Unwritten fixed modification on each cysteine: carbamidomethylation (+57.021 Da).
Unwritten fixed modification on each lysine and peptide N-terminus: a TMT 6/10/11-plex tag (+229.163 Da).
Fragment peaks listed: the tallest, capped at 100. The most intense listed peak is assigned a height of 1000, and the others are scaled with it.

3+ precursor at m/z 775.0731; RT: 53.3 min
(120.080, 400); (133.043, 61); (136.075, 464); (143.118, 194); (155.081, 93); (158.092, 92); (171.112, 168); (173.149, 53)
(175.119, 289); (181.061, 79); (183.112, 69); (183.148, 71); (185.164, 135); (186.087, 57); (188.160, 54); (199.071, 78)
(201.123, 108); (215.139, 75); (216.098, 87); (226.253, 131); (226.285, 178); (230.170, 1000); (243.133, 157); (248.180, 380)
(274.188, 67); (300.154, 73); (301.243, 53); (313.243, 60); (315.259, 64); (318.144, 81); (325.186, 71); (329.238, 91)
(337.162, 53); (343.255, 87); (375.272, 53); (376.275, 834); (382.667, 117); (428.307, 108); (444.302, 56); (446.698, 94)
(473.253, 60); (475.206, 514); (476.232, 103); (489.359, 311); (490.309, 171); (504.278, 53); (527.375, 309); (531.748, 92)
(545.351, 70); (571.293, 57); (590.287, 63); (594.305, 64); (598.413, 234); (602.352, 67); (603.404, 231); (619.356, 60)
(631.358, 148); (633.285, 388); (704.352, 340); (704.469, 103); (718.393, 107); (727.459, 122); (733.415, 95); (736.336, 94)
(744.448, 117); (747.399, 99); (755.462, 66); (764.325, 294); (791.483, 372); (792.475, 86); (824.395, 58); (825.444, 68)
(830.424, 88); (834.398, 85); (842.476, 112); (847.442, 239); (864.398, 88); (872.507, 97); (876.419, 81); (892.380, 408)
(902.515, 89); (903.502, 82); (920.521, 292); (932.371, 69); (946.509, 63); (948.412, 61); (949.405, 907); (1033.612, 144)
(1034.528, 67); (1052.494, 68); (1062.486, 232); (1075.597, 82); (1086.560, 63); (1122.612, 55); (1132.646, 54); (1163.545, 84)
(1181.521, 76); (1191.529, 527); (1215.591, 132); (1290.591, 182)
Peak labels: 230.170 (intact tag); 949.405 (b6); 376.275 (y1); 1191.529 (b8); 892.380 (b5); 633.285 (b3); 791.483 (y5); 489.359 (y2); 764.325 (b4); 920.521 (y6); 1062.486 (b7); 603.404 (y3); 1290.591 (b9); 631.358 (y9^2); 1033.612 (y7); 902.515 (y6-18); 903.502 (y6-17); 300.154 (int. GLE); 932.371 (b6-17); 133.043 (imm C(cam)); 473.253 (b2)
ID: NECMQGLEVIESTNLK (99%)
Elemental formula: C92[13C]8H169N23[15N]2O33S2; Monoisotopic mass: 2322.1965 Da; Precursor error: +0.4 ppm; Intensity explained: 42%; Bonds covered: 13 of 15; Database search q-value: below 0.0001; From protein: Transformation/transcription domain-associated protein (TRRAP, Q9Y4A5); Protein positions: 3096-3111; Neutral mass: 2322.197 Da; Residues whose order the peaks leave open: N1-E2, S12-T13

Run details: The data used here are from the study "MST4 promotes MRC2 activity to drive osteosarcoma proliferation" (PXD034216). Source organism: Homo sapiens. Conditions of this sample: strain: SaOS-2; material: osteosarcoma cells; tmt mix: MST4 overexpression and empty vector control, three replicates each. Proteins were proteolysed with trypsin. The spectra come from Orbitrap Fusion, and fragmentation was by HCD.